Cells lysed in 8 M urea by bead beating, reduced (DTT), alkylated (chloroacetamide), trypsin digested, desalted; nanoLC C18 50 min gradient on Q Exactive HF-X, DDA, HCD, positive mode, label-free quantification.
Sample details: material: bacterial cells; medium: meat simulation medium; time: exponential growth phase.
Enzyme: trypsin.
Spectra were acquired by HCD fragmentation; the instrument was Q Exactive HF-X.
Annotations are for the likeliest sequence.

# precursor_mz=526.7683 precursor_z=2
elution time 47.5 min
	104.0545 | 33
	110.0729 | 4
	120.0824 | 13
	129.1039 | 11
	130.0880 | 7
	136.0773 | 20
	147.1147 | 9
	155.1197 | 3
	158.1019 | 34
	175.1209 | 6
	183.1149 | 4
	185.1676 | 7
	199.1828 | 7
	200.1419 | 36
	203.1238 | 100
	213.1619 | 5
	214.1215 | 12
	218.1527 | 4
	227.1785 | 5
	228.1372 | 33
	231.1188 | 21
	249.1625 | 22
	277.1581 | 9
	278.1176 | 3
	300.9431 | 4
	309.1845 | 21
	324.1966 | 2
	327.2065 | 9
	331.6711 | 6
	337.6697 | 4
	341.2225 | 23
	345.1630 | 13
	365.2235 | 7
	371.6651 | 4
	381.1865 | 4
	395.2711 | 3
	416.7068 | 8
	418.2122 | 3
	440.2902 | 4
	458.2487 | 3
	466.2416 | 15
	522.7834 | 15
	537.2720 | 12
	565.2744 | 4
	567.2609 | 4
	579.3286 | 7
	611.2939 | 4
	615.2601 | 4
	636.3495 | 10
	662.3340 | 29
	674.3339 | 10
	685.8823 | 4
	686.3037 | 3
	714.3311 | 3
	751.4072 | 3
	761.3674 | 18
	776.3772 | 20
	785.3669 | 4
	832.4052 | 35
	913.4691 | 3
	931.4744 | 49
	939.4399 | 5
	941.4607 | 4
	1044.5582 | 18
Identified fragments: y1 +R (175.1209), y3 +QD (418.2122), y4 +F (565.2744), y5 +P (662.3340), y5(2+) (331.6711), y6 +N (776.3772), y7 +Y (939.4399), b2 +LY (277.1581), a2 (249.1625), immonium F (120.0824), immonium Y (136.0773)
Proposed peptide: LYNPFQDR
Estimated probability: 99%
Mods: none
Share of listed intensity explained: 17%
Protein match: Energy-coupling factor transporter transmembrane protein EcfT (KII88_08370, A0AB35G1Q8)
Organism: Leuconostoc gelidum
Stretches of unproven order: Q6-D7